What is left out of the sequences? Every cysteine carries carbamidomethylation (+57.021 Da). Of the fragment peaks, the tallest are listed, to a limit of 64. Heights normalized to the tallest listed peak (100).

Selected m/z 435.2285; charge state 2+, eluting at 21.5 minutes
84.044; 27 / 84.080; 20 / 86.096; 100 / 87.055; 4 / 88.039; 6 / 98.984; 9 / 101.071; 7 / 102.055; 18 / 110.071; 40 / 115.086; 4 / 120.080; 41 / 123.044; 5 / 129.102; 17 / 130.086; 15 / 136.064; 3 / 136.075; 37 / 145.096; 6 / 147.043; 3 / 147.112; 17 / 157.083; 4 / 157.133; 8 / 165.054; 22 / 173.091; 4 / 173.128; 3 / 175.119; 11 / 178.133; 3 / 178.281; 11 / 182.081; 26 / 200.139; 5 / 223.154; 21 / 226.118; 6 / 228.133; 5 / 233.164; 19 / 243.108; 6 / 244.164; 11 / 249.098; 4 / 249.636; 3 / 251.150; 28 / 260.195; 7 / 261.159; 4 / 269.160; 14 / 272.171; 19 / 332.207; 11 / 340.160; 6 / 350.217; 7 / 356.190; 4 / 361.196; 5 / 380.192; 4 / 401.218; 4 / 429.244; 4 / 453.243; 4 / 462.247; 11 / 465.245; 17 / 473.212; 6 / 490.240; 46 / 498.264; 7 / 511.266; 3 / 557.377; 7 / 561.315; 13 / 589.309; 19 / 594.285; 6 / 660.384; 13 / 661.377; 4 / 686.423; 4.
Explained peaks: y1 +Y 182.081; b3 +RGF 361.196; b4 +E 490.240; b5 +V 589.309; b4-NH3 473.212; a4 462.247; a5 561.315; imm E-H2O 84.044; imm E 102.055; imm F 120.080; imm Y 136.075
Candidates, best first:
* RGFEVVY: strong
Modified residues: none
Molecular formula: C41H60N10O11
Theoretical neutral mass: 868.4443 Da
Mass error: -2.1 ppm
Intensity explained: 30%
Bonds covered: 4 of 6
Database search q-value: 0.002
From protein: Heat shock protein HSP 90-beta (HSP90AB1, P08238)
Protein positions: 506-512
Taxon: Homo sapiens
Precursor neutral mass: 868.442 Da

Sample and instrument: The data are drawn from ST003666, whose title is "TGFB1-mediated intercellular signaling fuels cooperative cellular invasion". Organism: Homo sapiens. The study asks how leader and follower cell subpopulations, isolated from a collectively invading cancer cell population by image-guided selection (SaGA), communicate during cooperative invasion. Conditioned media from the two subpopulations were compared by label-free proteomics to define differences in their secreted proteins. Experimental condition: material: conditioned medium; strain: leader subpopulation. Enzyme: trypsin. Acquisition: HCD on Thermo Orbitrap Fusion Lumos Tribrid.